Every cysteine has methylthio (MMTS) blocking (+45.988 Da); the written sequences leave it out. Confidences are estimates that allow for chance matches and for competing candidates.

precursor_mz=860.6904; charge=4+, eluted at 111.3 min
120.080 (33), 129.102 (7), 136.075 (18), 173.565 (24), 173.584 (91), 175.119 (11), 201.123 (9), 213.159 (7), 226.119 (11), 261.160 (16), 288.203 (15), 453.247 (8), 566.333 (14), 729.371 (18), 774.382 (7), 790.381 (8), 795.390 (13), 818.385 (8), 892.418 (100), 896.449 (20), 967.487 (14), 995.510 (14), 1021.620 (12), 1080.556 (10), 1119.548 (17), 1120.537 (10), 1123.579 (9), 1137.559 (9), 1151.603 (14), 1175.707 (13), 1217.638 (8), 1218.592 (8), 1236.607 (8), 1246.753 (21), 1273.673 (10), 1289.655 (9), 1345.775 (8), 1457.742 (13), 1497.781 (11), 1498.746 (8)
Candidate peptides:
#1 FLTPDFTSLDVLTFAGSGIPAGINIPNYDDLR	90%
Modified residues: none
Chemical formula: C158H239N37O49
Calculated monoisotopic mass: 3438.7347 Da
Precursor error: -0.7 ppm
Intensity explained: 51%
Bond coverage: 10 of 31
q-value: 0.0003
Organism: Mus musculus
Ions assigned: y1 = 175.119, y2 = 288.203, y7 = 892.418, y9 = 1119.548, y11 = 1289.655, y13 = 1457.742, y13^2 = 729.371, y19^2 = 995.510, b2 = 261.160, b10 = 1137.559, b11 = 1236.607, b11-18 = 1218.592, int(SL) = 201.123, int(VL) = 213.159, int(PAG) = 226.119, int(PAGIN) = 453.247, int(PAGINI) = 566.333, F immonium = 120.080, Y immonium = 136.075

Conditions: The biological source of the sample is Mus musculus. Sample details: material: lacrimal gland; strain: NOR/LtJ (NOD-derived); health: Sjögren's disease model (dry eye); time: 38 weeks of age; extract: urea lysate, S-Trap tryptic digest. For digestion, trypsin was used. MS2 spectra: HCD, acquired on Orbitrap Fusion ETD.